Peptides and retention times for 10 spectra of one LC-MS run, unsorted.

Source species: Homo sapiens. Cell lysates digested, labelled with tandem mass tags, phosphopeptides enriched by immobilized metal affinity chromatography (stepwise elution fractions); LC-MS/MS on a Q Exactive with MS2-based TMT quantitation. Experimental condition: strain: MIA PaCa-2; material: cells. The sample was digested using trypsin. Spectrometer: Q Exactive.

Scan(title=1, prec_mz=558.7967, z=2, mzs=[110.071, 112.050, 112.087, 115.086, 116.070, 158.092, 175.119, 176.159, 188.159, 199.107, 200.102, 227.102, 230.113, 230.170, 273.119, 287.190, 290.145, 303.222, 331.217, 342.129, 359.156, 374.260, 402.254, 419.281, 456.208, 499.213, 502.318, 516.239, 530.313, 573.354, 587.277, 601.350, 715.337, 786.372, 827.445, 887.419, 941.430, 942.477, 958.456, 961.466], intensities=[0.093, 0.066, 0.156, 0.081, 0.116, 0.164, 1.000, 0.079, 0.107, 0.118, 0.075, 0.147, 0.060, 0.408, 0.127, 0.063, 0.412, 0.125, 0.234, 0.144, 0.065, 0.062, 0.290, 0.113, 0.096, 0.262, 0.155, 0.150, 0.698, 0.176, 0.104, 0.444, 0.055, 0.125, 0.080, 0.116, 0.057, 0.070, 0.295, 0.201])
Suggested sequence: [+229.1629]-TAQAPEDR - confident, 99%
Fragment matches: y1 at 175.119, b3 at 530.313, b4 at 601.350, y2 at 290.145, tag ion at 230.170, b2 at 402.254, y4-NH3 at 499.213, b1 at 331.217, a4 at 573.354, y1-NH3 at 158.092, R-NH3 immonium at 112.087, a3 at 502.318, y4 at 516.239, internal-PE at 227.102, internal-PED at 342.129, y2-NH3 at 273.119, a1 at 303.222, y7 at 786.372, internal-PE-CO at 199.107, y5 at 587.277, b6 at 827.445, internal-AQ at 200.102, b7 at 942.477, a2 at 374.260, y6 at 715.337
Eluted at 35.5 min

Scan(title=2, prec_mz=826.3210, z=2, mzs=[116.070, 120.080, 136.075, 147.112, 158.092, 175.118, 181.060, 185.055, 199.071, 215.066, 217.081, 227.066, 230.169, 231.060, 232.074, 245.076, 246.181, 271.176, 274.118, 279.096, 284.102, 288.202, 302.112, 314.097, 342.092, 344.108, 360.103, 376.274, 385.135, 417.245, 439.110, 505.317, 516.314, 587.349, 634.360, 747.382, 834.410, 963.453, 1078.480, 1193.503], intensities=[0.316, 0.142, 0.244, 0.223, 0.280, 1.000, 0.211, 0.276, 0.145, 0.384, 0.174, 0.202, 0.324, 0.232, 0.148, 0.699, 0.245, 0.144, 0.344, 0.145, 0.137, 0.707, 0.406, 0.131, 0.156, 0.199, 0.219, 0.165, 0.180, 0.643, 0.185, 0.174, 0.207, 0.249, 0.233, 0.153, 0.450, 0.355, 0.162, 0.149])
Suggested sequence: [+42.0106]-GDEDDDESC[+57.0215]AVELR - confident, 99%
Fragment matches: y1 at 175.118, y2 at 288.202, internal-DE at 245.076, y3 at 417.245, y7 at 834.410, b2 at 215.066, y8 at 963.453, y1-NH3 at 158.092, y5 at 587.349, internal-DD at 231.060, internal-DED at 360.103, y4 at 516.314, internal-DE-H2O at 227.066, b3 at 344.108, internal-ES at 217.081, y9 at 1078.480, internal-DED-H2O at 342.092, y6 at 747.382, y10 at 1193.503, internal-C[+57.0215]A at 232.074, internal-ES-H2O at 199.071, y2-NH3 at 271.176
Eluted at 71.7 min

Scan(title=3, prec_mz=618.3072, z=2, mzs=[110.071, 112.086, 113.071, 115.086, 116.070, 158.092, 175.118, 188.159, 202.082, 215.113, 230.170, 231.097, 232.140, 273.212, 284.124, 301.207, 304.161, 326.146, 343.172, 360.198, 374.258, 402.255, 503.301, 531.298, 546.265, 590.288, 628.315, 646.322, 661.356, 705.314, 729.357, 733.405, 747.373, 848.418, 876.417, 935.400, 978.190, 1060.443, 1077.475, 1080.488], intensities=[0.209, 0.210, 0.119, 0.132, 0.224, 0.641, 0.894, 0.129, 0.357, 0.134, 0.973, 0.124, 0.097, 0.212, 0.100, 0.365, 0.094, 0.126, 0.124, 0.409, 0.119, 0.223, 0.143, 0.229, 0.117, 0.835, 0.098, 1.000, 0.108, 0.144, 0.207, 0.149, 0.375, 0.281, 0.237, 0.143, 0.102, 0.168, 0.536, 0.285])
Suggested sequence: [+229.1629]-ATEDTEQGR - confident, 99%
Fragment matches: b4 at 646.322, tag ion at 230.170, y1 at 175.118, y5 at 590.288, y1-NH3 at 158.092, y3 at 360.198, b5 at 747.373, b1 at 301.207, a6 at 848.418, b6 at 876.417, b3 at 531.298, b2 at 402.255, a1 at 273.212, R-NH3 immonium at 112.086, b5-H2O at 729.357, y6 at 705.314, a3 at 503.301, y8 at 935.400, y2-NH3 at 215.113, y3-NH3 at 343.172, internal-TE at 231.097, a2 at 374.258, b4-H2O at 628.315, y2 at 232.140
Eluted at 31.9 min

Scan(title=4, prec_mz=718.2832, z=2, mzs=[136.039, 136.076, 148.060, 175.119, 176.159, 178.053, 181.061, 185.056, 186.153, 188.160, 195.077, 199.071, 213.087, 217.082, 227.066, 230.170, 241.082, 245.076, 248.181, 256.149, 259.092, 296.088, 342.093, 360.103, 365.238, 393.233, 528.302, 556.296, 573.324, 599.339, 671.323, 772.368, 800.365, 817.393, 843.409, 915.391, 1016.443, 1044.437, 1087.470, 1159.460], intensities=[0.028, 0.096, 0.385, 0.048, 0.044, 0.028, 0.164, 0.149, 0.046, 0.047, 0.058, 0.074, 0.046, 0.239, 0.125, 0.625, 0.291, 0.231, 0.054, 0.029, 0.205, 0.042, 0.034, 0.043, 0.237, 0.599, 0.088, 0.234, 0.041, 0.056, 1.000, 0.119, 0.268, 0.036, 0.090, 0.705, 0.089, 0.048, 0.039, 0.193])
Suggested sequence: [+229.1629]-YYDEDEDEE - confident, 99%
Fragment matches: b3 at 671.323, b5 at 915.391, tag ion at 230.170, b1 at 393.233, y1 at 148.060, b4 at 800.365, internal-DE-CO at 217.082, a1 at 365.238, b2 at 556.296, internal-DE at 245.076, y2-H2O at 259.092, b7 at 1159.460, internal-DE-H2O at 227.066, a4 at 772.368, Y immonium at 136.076, a6 at 1016.443, a2 at 528.302, b6 at 1044.437, internal-DED at 360.103, internal-DED-H2O at 342.093
Eluted at 67.4 min

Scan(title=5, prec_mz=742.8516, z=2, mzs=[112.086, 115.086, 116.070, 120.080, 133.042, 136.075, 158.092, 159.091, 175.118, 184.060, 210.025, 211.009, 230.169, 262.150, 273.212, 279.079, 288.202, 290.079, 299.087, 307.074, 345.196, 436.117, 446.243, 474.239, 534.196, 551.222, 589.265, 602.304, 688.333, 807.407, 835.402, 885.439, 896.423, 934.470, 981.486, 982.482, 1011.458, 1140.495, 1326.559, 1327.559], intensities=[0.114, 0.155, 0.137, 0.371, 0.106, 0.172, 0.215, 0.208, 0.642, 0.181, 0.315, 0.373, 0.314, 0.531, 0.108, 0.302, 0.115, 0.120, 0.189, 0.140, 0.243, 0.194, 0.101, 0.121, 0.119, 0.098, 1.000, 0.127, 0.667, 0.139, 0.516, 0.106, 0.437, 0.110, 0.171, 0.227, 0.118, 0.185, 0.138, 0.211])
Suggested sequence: [+229.1629]-DEDVFVC[+57.0215]ESR - confident, 99%
Fragment matches: b3 at 589.265, b4 at 688.333, y1 at 175.118, y2 at 262.150, b5 at 835.402, y7 at 896.423, F immonium at 120.080, tag ion at 230.169, b1 at 345.196, y1-NH3 at 158.092, y9 at 1140.495, a5 at 807.407, b2 at 474.239, internal-C[+57.0215]E at 290.079, y4-NH3 at 534.196, y8 at 1011.458, R-NH3 immonium at 112.086, b6 at 934.470, C(cam) immonium at 133.042, a2 at 446.243, y4 at 551.222
Eluted at 79.0 min

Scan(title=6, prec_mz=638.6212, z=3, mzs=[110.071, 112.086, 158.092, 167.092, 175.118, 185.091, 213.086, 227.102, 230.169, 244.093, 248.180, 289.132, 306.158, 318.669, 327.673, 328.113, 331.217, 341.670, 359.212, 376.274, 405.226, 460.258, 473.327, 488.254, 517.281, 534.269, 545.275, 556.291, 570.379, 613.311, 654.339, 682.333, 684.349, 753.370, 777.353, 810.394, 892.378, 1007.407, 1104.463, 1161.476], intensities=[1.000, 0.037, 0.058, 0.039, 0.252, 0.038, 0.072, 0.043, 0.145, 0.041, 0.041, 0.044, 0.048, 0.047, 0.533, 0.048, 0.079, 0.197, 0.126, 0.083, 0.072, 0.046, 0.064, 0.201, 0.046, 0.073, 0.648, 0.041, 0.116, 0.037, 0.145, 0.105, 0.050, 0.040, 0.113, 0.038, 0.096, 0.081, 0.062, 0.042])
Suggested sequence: [+229.1629]-EEGHAGPDDNEEVMR - confident, 99%
Fragment matches: H immonium at 110.071, b3 at 545.275, y1 at 175.118, b2 at 488.254, b4++ at 341.670, tag ion at 230.169, a4 at 654.339, b1 at 359.212, y6 at 777.353, b4 at 682.333, y7 at 892.378, y8 at 1007.407, a1 at 331.217, y4 at 534.269, y3 at 405.226, internal-PD at 213.086, y9 at 1104.463, y1-NH3 at 158.092, internal-PDD at 328.113, y2 at 306.158, a3 at 517.281, a2 at 460.258, y2-NH3 at 289.132, y10 at 1161.476, internal-NE at 244.093, b5 at 753.370, b6 at 810.394, internal-PD-CO at 185.091, R-NH3 immonium at 112.086
Eluted at 52.2 min

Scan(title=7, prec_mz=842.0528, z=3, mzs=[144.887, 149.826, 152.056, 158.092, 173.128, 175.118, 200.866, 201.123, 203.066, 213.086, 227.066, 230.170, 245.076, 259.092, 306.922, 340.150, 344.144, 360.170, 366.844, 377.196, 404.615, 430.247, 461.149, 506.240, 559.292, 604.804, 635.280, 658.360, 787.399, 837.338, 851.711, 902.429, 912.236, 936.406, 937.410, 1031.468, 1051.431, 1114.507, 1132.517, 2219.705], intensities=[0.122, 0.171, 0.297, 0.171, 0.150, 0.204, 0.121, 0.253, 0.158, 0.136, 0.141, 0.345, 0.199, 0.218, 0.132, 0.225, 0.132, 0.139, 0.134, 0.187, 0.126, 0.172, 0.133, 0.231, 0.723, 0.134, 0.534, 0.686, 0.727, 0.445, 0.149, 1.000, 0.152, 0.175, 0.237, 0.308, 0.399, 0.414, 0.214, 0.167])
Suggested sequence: [+229.1629]-AEEVEDETVELDVSDEEMAR - confident, 99%
Fragment matches: b6 at 902.429, b5 at 787.399, b3 at 559.292, b4 at 658.360, y5 at 635.280, y7 at 837.338, b8-H2O at 1114.507, y9 at 1051.431, tag ion at 230.170, b7 at 1031.468, internal-TV at 201.123, y4 at 506.240, internal-EE at 259.092, b8 at 1132.517, y1 at 175.118, internal-ED at 245.076, y3 at 377.196, y8 at 936.406, b2 at 430.247, y1-NH3 at 158.092, internal-SD at 203.066, internal-TV-CO at 173.128, internal-ED-H2O at 227.066, y3-NH3 at 360.170, internal-SDEE at 461.149, internal-VED at 344.144
Eluted at 107.3 min

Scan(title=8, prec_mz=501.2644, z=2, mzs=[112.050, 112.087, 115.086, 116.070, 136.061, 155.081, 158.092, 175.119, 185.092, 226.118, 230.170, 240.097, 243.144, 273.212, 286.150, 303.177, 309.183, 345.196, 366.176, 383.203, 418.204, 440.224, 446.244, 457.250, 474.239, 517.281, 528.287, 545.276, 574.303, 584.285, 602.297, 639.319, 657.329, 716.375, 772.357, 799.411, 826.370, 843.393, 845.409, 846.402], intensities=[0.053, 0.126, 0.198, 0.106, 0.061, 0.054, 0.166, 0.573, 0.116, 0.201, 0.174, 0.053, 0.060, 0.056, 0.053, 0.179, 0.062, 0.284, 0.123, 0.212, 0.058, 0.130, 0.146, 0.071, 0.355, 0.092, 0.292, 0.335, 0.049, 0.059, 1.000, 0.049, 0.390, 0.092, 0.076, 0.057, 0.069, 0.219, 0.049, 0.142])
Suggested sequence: [+229.1629]-DEAGPQR - confident, 99%
Fragment matches: b4 at 602.297, y1 at 175.119, y6 at 657.329, b2 at 474.239, b3 at 545.276, y5 at 528.287, b1 at 345.196, y3-NH3 at 383.203, internal-PQ at 226.118, y2 at 303.177, tag ion at 230.170, y1-NH3 at 158.092, a2 at 446.244, y4-NH3 at 440.224, R-NH3 immonium at 112.087, a3 at 517.281, y4 at 457.250, b4-H2O at 584.285, internal-GP at 155.081, y2-NH3 at 286.150, a4 at 574.303, y6-H2O at 639.319
Eluted at 31.1 min

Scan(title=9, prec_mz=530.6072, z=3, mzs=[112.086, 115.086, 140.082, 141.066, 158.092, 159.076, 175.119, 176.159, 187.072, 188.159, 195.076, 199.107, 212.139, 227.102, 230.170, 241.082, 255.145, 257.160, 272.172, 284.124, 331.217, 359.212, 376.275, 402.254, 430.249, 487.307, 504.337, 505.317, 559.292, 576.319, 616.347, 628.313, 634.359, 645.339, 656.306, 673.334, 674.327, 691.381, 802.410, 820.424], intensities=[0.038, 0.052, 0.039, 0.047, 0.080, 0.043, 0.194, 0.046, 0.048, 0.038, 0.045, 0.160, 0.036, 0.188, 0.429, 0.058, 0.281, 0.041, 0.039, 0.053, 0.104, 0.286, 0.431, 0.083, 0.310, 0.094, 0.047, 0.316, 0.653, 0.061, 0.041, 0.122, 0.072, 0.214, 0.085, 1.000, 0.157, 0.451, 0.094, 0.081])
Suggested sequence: [+229.1629]-EAENPEGEEK[+229.1629] - confident, 99%
Fragment matches: b4 at 673.334, b3 at 559.292, y4 at 691.381, y1 at 376.275, tag ion at 230.170, y2 at 505.317, b2 at 430.249, b1 at 359.212, a4 at 645.339, internal-PE at 227.102, internal-PE-CO at 199.107, a1 at 331.217, y5-H2O at 802.410, y2-H2O at 487.307, b4-NH3 at 656.306, a2 at 402.254, y5 at 820.424, y3 at 634.359, internal-PEG at 284.124, internal-EG at 187.072, internal-EG-CO at 159.076, y3-H2O at 616.347
Eluted at 53.5 min

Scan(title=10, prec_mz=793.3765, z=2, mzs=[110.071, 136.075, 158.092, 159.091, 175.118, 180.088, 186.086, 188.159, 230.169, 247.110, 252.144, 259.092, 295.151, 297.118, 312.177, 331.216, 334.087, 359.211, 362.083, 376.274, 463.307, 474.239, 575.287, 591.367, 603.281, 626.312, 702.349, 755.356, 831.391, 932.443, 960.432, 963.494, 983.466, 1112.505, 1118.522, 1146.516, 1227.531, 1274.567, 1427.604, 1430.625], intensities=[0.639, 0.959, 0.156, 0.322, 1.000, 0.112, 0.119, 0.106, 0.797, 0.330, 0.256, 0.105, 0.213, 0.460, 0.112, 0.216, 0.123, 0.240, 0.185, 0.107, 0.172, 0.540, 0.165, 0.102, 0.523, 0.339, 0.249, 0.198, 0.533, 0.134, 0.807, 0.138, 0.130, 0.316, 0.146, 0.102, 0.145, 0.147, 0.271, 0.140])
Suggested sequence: [+229.1629]-EDEVEEWQHR - confident, 99%
Fragment matches: y1 at 175.118, b6 at 960.432, tag ion at 230.169, H immonium at 110.071, b2 at 474.239, b5 at 831.391, b3 at 603.281, y4 at 626.312, W immonium at 159.091, y8 at 1112.505, b4 at 702.349, b1 at 359.211, a1 at 331.216, y2-NH3 at 295.151, y5 at 755.356, a3 at 575.287, y1-NH3 at 158.092, b8 at 1274.567, a7 at 1118.522, y9 at 1227.531, a6 at 932.443, y7 at 983.466, y2 at 312.177, internal-EE at 259.092, b7 at 1146.516
Eluted at 71.6 min